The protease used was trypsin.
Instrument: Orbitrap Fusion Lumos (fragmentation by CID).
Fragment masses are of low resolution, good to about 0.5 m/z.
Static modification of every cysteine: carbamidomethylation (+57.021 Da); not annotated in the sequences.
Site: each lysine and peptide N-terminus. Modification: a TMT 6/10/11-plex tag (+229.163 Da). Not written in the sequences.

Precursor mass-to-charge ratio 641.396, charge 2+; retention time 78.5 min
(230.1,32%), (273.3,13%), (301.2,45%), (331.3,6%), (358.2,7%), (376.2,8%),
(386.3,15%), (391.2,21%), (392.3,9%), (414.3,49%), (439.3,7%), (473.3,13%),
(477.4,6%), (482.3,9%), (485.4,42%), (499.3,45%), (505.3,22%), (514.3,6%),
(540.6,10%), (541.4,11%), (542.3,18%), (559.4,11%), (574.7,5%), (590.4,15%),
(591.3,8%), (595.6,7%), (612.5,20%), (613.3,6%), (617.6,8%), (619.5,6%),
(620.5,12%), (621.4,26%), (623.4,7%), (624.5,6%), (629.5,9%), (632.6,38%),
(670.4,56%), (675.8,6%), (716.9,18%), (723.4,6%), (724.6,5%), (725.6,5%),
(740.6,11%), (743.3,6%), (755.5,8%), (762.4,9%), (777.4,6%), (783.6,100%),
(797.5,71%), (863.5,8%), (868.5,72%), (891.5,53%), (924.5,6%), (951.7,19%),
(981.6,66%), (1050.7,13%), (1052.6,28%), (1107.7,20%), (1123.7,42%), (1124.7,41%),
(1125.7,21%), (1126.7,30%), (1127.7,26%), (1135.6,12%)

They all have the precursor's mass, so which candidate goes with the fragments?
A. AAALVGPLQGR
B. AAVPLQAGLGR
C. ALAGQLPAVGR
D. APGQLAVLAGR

C = ALAGQLPAVGR.

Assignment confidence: very high, 99%
Ion assignments: [(273.3, "a1"), (301.2, "b1"), (331.3, "y3"), (386.3, "a2"), (414.3, "b2"), (482.3, "y5-NH3"), (485.4, "b3"), (499.3, "y5"), (514.3, "a4"), (542.3, "b4"), (612.5, "y6"), (613.3, "y6+i"), (632.6, "prec-H2O(2+)"), (670.4, "b5"), (723.4, "y7-NH3"), (740.6, "y7"), (755.5, "a6"), (783.6, "b6"), (797.5, "y8"), (863.5, "b7-NH3"), (868.5, "y9"), (951.7, "b8"), (981.6, "y10"), (1050.7, "b9"), (1107.7, "b10")]